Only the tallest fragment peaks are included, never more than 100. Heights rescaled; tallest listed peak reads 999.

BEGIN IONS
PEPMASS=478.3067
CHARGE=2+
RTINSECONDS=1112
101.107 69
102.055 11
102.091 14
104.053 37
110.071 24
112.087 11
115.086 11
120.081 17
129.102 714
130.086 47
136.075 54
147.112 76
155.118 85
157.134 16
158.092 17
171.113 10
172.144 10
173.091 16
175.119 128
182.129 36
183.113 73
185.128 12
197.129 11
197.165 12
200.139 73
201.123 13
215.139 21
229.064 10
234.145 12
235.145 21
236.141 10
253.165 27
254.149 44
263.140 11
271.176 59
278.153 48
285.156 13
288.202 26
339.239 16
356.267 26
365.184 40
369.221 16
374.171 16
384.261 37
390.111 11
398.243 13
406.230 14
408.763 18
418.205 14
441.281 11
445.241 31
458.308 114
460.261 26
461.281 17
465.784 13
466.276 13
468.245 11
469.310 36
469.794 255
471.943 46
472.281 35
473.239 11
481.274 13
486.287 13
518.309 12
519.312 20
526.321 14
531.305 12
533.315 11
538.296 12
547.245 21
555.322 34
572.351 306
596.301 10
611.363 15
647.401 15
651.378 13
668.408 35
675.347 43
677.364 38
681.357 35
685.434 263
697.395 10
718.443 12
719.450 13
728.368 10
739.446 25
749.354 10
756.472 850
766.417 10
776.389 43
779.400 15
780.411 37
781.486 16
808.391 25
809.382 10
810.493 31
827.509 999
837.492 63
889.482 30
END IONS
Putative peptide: KAALNGLLR
ID confidence: 99%
Modified residues: none
Formula: C42H78N14O11
Theoretical neutral mass: 954.5974 Da
Precursor error: +1.5 ppm
Share of listed intensity explained: 62%
Backbone bonds with an ion: 8 of 8
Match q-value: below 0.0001
Neutral mass: 954.599 Da
Peak assignments:
y8	827.509
y7	756.472
y5	572.351
y6	685.434
p-NH3++	469.794
y1	175.119
y4	458.308
b2	200.139
b2-NH3	183.113
a1	101.107
b3	271.176
b3-NH3	254.149
b4	384.261
b2-H2O	182.129
b7	668.408
b6	555.322
b3-H2O	253.165
a4	356.267
y2	288.202
y7-NH3	739.446
y1-NH3	158.092
b8	781.486
internal AL-CO	157.134
b5-NH3	481.274
b7-NH3	651.378
internal LNG	285.156
internal AL	185.128
b6-NH3	538.296
immonium R-NH3	112.087
y4-NH3	441.281
a2	172.144
internal GL	171.113

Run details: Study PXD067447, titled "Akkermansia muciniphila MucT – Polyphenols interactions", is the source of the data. Sampled organism(s): Akkermansia muciniphila ATCC BAA-835. Recorded for this sample: strain: MucT (ATCC BAA-835); material: cells; medium: basal medium; treatment: vehicle control; time: 12 h. Proteolytic enzyme: trypsin. Setup: Orbitrap Exploris 480, HCD.